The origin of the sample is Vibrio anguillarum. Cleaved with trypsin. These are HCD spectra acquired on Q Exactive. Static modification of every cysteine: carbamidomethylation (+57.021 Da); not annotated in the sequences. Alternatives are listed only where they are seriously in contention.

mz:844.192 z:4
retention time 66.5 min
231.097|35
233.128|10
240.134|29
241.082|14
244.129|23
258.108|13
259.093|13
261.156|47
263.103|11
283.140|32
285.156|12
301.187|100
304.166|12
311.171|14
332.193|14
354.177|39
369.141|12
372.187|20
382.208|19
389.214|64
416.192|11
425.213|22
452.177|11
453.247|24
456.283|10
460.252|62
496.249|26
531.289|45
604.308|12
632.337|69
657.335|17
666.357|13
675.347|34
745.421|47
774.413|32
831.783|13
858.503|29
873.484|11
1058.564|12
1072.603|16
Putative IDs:
#1 FGVSAAAAVVAGGPAAAAVEEQTEFDVILTAAGANK (90%)
Bonds covered: 15 of 35 | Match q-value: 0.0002 | Source protein: Large ribosomal subunit protein bL12 (rplL, A0A191W0Z4) | Measured neutral mass: 3372.739 Da
Marked peaks:
m/z 231.097: internal TE
m/z 240.134: internal PAA
m/z 241.082: internal EE-H2O
m/z 244.129: y2-NH3
m/z 258.108: internal EQ
m/z 259.093: internal EE
m/z 261.156: y2
m/z 263.103: internal FD
m/z 283.140: internal AGGP
m/z 285.156: internal AAAA
m/z 304.166: b3
m/z 311.171: internal PAAA
m/z 332.193: y3
m/z 372.187: y4-NH3
m/z 382.208: internal PAAAA
m/z 389.214: y4
m/z 460.252: y5
m/z 531.289: y6
m/z 604.308: b7
m/z 632.337: y7
m/z 657.335: b8-H2O
m/z 675.347: b8
m/z 745.421: y8
m/z 774.413: b9
m/z 858.503: y9
m/z 873.484: b10
m/z 1058.564: b13
m/z 1072.603: y11